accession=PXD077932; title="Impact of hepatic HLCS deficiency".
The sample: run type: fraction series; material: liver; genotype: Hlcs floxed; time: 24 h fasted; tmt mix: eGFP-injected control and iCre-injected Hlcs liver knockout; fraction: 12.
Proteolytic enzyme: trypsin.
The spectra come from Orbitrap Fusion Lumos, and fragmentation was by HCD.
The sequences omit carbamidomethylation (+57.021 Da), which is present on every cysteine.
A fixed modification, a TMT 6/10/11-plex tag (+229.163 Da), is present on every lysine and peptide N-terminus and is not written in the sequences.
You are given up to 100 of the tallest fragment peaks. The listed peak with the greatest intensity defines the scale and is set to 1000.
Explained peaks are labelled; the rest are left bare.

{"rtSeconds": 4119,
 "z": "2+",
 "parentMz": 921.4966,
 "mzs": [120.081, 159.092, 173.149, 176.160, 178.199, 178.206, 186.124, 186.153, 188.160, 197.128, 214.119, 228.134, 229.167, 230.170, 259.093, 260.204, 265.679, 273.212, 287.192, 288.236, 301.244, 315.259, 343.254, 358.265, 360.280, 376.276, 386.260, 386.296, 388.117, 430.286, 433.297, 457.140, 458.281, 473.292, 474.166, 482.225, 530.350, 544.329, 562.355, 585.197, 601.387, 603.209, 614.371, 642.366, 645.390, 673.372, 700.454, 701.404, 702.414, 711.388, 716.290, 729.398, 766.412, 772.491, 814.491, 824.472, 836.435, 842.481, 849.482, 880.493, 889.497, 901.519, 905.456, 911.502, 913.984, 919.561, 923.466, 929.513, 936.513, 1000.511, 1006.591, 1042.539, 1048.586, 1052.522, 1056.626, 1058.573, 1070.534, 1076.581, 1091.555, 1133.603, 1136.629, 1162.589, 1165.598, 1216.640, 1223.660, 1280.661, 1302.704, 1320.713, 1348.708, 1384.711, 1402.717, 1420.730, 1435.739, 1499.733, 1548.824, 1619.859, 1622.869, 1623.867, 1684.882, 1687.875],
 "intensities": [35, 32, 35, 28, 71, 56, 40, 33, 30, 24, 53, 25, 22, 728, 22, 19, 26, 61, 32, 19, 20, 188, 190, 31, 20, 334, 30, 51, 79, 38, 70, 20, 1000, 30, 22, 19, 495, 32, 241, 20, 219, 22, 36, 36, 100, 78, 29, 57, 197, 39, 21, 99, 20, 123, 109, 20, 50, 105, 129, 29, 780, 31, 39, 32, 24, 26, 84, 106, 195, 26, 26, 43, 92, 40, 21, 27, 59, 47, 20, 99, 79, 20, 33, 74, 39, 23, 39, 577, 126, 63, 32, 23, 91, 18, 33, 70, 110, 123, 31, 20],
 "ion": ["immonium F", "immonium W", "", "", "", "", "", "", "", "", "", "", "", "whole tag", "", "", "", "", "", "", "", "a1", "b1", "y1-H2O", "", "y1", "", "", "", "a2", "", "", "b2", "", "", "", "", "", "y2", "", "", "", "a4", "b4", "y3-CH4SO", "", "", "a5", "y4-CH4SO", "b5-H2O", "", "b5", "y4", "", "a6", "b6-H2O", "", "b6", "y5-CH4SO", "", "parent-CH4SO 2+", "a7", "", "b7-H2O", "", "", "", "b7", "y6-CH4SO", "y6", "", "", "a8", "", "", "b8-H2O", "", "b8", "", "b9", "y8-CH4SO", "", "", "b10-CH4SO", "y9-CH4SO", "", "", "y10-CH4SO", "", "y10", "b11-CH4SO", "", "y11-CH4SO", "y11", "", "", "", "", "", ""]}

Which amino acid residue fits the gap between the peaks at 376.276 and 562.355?
The two peaks differ by 186.079; this matches tryptophan (W), residue mass 186.079.

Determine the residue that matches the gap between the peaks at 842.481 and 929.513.
The separation is 87.032, consistent with serine (S) at residue mass 87.032.

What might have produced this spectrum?
IDPSSLSFGM(ox)WK (almost certain, 99%)